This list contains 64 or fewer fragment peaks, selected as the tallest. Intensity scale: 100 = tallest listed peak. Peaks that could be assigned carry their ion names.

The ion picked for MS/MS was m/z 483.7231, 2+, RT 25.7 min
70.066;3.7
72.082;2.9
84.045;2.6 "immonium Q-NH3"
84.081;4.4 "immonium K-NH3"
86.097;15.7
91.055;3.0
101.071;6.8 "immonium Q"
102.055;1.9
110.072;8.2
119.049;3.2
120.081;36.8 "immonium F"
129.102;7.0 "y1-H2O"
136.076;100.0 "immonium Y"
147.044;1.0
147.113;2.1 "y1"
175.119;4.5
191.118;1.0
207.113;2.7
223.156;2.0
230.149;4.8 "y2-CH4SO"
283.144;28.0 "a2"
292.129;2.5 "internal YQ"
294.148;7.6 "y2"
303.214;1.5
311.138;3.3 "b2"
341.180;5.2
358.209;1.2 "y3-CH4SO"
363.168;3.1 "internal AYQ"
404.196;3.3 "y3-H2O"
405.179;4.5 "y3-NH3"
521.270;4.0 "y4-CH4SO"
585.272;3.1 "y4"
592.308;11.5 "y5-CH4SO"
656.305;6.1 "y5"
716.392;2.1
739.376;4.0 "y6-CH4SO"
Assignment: YFAYQM[Oxidation]K (98%)
Mods: oxidation on M6
Calculated mass: 965.4317 Da
Error: -0.0 ppm
Share of listed intensity explained: 81%
Bond coverage: 4 of 6
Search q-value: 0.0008
From protein: Glyceraldehyde-3-phosphate dehydrogenase (LMXM_29_2980, E9B170)
Position in protein: 46-52
Organism: Leishmania mexicana
Measured neutral mass: 965.432 Da
Residues whose order the peaks leave open: Y1-F2, Y4-Q5

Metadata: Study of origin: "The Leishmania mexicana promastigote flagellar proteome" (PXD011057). Taxon: Leishmania mexicana MHOM/GT/2001/U1103. Sample conditions: run type: fraction series; time: promastigote stage; material: deflagellated cell bodies; extract: detergent-soluble (1% octylglucoside supernatant); fraction: gel slice 3. Proteolytic enzyme: trypsin. The instrument was Q Exactive.